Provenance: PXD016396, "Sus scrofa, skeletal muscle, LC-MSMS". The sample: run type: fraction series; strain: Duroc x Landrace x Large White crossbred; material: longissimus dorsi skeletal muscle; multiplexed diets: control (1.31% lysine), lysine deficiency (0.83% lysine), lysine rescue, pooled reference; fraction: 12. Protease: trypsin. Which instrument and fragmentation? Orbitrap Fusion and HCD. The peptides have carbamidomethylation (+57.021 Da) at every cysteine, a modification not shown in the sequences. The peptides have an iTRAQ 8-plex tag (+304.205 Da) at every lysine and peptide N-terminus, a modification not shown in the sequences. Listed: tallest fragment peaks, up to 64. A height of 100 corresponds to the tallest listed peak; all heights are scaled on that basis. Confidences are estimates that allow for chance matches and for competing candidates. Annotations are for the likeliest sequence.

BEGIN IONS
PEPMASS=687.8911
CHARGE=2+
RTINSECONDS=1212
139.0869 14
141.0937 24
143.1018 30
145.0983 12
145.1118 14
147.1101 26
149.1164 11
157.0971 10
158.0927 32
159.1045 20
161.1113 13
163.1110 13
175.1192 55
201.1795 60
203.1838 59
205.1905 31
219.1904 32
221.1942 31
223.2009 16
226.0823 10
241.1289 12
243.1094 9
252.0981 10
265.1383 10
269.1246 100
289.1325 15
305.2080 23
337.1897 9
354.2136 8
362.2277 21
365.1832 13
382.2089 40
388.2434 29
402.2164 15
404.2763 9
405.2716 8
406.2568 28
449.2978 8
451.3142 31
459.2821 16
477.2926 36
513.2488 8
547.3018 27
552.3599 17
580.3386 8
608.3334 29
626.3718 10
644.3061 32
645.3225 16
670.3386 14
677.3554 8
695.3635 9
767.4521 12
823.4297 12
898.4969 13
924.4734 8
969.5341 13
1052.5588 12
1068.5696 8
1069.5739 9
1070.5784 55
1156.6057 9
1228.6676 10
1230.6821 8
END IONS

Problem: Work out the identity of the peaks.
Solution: 451.3142 y1; 552.3599 y2; 767.4521 y4; 898.4969 y5; 969.5341 y6; 406.2568 b1; 477.2926 b2; 608.3334 b3; 695.3635 b4; 823.4297 b5; 924.4734 b6; 459.2821 b2-H2O; 677.3554 b4-H2O; 449.2978 a2; 580.3386 a3; 305.2080 intact tag

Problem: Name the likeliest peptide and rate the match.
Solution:
  TAMSQTK: very strong, 99%